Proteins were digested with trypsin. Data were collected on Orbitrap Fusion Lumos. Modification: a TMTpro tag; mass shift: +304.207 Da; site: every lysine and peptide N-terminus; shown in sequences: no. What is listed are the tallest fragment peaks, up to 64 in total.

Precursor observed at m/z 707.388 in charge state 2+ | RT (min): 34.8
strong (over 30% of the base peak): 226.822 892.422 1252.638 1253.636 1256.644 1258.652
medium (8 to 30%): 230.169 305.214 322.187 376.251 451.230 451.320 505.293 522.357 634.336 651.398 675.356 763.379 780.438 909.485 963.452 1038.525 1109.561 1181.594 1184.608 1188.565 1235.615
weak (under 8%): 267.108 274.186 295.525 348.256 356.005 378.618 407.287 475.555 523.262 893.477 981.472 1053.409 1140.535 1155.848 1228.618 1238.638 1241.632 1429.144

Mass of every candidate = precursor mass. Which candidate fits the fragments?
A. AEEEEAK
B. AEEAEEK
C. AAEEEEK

AEEEEAK (A). Counting the matched b and y ions gives 12 for A, 8 for B and 4 for C.

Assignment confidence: 99%
Fragment ions: 305.214 cleaved tag | 348.256 a(1) | 376.251 b(1) | 451.320 y(1) | 505.293 b(2) | 522.357 y(2) | 634.336 b(3) | 651.398 y(3) | 763.379 b(4) | 780.438 y(4) | 892.422 b(5) | 909.485 y(5) | 963.452 b(6) | 1038.525 y(6)